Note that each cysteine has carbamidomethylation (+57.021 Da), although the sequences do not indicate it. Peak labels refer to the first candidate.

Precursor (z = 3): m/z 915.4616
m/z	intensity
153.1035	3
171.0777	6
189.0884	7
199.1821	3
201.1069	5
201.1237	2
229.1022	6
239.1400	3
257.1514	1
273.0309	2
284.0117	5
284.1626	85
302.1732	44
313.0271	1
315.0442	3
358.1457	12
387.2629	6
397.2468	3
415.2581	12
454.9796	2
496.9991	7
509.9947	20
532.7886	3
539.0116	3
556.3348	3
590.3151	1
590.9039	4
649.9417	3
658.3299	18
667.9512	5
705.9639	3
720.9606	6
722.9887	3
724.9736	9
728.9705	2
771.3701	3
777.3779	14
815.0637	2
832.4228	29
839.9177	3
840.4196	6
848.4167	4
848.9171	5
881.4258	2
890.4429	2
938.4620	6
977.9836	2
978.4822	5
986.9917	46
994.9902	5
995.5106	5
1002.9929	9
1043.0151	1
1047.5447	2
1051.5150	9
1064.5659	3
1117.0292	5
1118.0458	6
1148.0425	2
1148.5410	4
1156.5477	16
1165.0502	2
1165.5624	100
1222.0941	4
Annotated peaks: 171.08 is b2-H2O, 189.09 is b2, 201.11 is PM-CO internal, 229.10 is PM internal, 284.16 is b3-H2O, 302.17 is b3, 358.15 is PME internal, 387.26 is a4, 397.25 is b4-H2O, 415.26 is b4, 532.79 is y10²⁺, 556.33 is y4, 832.42 is y15²⁺, 881.43 is y16-NH3²⁺, 938.46 is y17²⁺, 977.98 is y18-H2O²⁺, 978.48 is y18-NH3²⁺, 986.99 is y18²⁺, 1047.54 is y10-NH3, 1051.52 is y19²⁺, 1064.57 is y10, 1117.03 is y20²⁺, 1156.55 is y21-H2O²⁺, 1165.56 is y21²⁺, 1222.09 is y22²⁺
Proposed sequence: STLLPMEPPDGWEINPGGPAEQRPR
Match confidence: 90%
Runners-up: none in contention
Modified residues: none
Chemical formula: C120H186N34O38S
Backbone bonds with an ion: 10 of 24
Species: Homo sapiens
Residues the ladder does not order: S1-T2, P9-D10, G11-N15, P16-E21, Q22-R25

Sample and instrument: This sample is of Homo sapiens origin. Digestion protease: trypsin. Which fragmentation method? HCD.